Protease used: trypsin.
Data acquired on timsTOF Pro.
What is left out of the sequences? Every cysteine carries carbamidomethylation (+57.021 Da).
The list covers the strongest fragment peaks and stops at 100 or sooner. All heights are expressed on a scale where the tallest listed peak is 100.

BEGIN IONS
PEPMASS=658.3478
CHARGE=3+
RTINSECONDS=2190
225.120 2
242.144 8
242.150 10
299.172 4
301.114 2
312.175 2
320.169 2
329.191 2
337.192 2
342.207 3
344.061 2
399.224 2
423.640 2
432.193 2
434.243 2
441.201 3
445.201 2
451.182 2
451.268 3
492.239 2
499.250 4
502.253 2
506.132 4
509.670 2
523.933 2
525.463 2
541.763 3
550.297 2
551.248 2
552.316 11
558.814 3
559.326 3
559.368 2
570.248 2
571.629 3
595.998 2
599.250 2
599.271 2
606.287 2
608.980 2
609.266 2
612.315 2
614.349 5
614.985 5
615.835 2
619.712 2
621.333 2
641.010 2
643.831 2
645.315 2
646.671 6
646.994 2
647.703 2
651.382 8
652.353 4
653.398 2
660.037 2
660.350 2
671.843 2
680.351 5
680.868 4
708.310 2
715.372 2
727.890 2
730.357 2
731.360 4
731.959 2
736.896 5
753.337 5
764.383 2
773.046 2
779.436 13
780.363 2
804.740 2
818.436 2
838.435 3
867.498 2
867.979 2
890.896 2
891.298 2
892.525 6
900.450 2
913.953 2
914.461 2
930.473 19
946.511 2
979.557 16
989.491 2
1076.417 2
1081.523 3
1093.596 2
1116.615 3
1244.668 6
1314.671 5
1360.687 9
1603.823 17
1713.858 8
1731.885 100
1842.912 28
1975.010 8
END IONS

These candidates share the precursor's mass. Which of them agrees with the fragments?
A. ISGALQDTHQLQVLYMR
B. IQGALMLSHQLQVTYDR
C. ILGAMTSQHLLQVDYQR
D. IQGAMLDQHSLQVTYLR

D, that is, IQGAMLDQHSLQVTYLR.

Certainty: 99%
Explained peaks: 225.120 -> b2-NH3 | 242.150 -> b2 | 299.172 -> b3 | 434.243 -> y3-NH3 | 451.268 -> y3 | 550.297 -> y9-NH3²⁺ | 552.316 -> y4 | 558.814 -> y9²⁺ | 651.382 -> y5 | 671.843 -> y11-NH3²⁺ | 680.351 -> y11²⁺ | 727.890 -> y12-H2O²⁺ | 736.896 -> y12²⁺ | 779.436 -> y6 | 892.525 -> y7 | 930.473 -> y16²⁺ | 979.557 -> y8 | 1081.523 -> b10 | 1116.615 -> y9 | 1244.668 -> y10 | 1603.823 -> y13 | 1713.858 -> y15-H2O | 1731.885 -> y15 | 1842.912 -> y16-NH3